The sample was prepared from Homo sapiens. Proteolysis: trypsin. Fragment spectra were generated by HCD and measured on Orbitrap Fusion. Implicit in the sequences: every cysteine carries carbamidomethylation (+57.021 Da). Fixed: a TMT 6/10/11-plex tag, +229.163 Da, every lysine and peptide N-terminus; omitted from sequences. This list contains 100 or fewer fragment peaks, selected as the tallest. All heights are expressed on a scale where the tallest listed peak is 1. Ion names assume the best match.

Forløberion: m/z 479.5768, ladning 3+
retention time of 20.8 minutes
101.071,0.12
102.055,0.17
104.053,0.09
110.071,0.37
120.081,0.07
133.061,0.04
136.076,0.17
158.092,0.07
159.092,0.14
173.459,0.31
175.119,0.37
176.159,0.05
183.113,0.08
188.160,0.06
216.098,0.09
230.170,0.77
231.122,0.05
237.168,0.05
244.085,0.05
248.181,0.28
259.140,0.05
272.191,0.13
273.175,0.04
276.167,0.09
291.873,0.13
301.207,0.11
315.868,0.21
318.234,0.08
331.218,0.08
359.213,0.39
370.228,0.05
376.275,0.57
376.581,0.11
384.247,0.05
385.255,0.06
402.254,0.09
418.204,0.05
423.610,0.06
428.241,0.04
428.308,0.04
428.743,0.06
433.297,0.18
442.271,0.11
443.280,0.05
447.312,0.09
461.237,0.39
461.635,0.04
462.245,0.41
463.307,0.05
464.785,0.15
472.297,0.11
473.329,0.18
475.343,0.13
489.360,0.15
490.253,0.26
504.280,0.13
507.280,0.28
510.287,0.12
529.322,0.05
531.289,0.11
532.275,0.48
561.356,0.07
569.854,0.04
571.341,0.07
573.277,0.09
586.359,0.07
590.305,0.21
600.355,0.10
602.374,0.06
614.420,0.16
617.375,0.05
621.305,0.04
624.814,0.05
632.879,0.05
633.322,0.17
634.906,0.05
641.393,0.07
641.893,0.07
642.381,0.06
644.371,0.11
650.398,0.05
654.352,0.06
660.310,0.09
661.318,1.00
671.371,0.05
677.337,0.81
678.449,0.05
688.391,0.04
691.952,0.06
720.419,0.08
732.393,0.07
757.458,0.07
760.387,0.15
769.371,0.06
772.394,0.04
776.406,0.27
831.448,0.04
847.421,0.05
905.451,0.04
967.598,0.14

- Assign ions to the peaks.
  immonium Q = 101.07; immonium E = 102.06; y1-NH3 = 158.09; immonium W = 159.09; y1 = 175.12; intact tag = 230.17; y2-NH3 = 259.14; y2 = 276.17; b1 = 301.21; b2 = 461.24; y3 = 462.25; a3 = 504.28; b3 = 532.28; y4-NH3 = 573.28; y4 = 590.31; a4 = 633.32; y5-NH3 = 660.31; b4 = 661.32; y5 = 677.34; a5 = 732.39; b5 = 760.39; y6 = 776.41; b6 = 847.42; y7 = 905.45

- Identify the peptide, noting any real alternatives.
  #1 ACAEVSQWTR | 99%
Likely co-fragmented peptide: SKRDPIIILQDR, charge 4, m/z 478.80; its peaks: y3 = 418.20; y4 = 531.29; y5 = 644.37; y6 = 757.46; y8 = 967.60